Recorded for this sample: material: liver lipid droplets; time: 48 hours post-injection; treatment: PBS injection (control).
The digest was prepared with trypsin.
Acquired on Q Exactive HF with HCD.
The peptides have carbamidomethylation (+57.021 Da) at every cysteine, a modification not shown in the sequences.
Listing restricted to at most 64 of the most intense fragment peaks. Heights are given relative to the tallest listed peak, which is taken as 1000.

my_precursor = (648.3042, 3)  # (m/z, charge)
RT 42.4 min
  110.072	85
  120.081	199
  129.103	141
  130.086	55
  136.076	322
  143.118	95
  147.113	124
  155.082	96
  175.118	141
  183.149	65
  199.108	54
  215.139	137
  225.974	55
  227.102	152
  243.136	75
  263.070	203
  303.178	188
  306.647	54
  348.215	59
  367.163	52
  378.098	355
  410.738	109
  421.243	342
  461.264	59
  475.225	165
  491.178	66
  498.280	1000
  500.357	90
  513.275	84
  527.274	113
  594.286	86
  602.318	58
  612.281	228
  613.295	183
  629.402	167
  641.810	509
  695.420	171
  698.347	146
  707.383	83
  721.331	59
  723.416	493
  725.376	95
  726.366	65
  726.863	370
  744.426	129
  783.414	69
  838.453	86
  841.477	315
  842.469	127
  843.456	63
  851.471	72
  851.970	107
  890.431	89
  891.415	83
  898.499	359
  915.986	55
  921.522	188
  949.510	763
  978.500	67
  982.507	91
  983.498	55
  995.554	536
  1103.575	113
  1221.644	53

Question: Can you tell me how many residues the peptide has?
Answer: 20 residues.

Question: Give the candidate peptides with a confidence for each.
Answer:
- M[Oxidation]DDLGLGGDAGSLLHGN[Deamidated]AGR - confident, 98%

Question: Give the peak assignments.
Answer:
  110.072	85 H immonium
  120.081	199 n/a
  129.103	141 n/a
  130.086	55 n/a
  136.076	322 n/a
  143.118	95 n/a
  147.113	124 n/a
  155.082	96 n/a
  175.118	141 y(1)
  183.149	65 n/a
  199.108	54 n/a
  215.139	137 n/a
  225.974	55 n/a
  227.102	152 n/a
  243.136	75 n/a
  263.070	203 b(2)
  303.178	188 y(3)
  306.647	54 y(6)++
  348.215	59 n/a
  367.163	52 n/a
  378.098	355 b(3)
  410.738	109 n/a
  421.243	342 n/a
  461.264	59 n/a
  475.225	165 y(5)
  491.178	66 b(4)
  498.280	1000 n/a
  500.357	90 n/a
  513.275	84 n/a
  527.274	113 y(11)++
  594.286	86 n/a
  602.318	58 n/a
  612.281	228 y(6)
  613.295	183 y(13)++
  629.402	167 n/a
  641.810	509 y(14)++
  695.420	171 n/a
  698.347	146 y(15)++
  707.383	83 n/a
  721.331	59 n/a
  723.416	493 n/a
  725.376	95 y(7)
  726.366	65 n/a
  726.863	370 y(16)++
  744.426	129 n/a
  783.414	69 y(17)++
  838.453	86 y(8)
  841.477	315 n/a
  842.469	127 n/a
  843.456	63 n/a
  851.471	72 n/a
  851.970	107 n/a
  890.431	89 n/a
  891.415	83 n/a
  898.499	359 n/a
  915.986	55 n/a
  921.522	188 n/a
  949.510	763 n/a
  978.500	67 n/a
  982.507	91 y(10)
  983.498	55 n/a
  995.554	536 n/a
  1103.575	113 n/a
  1221.644	53 n/a

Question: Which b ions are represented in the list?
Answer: b2, b3 and b4.

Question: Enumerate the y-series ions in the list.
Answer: y1, y3, y5, y6, y7, y8, y10, y11, y13, y14, y15, y16 and y17.

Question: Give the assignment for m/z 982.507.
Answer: At m/z 982.507 the ion is y(10), which denotes the last 10 residues (GSLLHGNAGR), charge 1+.

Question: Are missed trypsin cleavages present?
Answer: It has none.